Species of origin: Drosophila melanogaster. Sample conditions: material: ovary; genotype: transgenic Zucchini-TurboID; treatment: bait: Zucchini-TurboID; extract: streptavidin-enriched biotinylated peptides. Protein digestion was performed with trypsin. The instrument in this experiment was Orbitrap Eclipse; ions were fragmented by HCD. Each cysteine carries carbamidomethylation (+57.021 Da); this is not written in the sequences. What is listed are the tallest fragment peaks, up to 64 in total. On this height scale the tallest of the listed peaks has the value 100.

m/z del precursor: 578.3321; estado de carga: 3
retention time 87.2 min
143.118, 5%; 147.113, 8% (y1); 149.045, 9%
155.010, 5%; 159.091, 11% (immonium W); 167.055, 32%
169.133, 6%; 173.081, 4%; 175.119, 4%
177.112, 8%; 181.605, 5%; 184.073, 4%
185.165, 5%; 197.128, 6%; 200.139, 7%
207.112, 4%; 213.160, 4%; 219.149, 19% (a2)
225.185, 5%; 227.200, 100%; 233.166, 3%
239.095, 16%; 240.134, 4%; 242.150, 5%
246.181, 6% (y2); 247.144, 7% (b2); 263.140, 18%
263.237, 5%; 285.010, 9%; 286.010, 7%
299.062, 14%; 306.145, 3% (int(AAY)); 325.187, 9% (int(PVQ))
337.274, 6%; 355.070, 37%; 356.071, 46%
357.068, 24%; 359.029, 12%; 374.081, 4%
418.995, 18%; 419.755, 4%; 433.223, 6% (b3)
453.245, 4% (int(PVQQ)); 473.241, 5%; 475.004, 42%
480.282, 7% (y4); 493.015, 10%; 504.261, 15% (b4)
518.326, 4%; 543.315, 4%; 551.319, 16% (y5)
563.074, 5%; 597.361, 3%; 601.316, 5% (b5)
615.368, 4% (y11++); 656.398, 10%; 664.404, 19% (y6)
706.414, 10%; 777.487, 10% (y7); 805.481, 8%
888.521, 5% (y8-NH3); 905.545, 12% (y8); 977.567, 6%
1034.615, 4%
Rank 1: FVWAPVQQLLAAYVK
Posterior probability: 99%
Not ruled out: n/a
Formula: C86H129N19O19
Bond coverage: 11 of 14
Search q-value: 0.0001
Source protein: Uncharacterized protein (Dmel\CG4554, Q9W246)
Location: 674-688
Residues the ladder does not order: F1-V2, V6-Q7, A12-Y13
Further peaks fit a co-eluting peptide: SKDVLLVTAVADFILK (3+, m/z 578.01): b5 543.315, b6 656.398, y6 706.414, y7 805.481, y9 977.567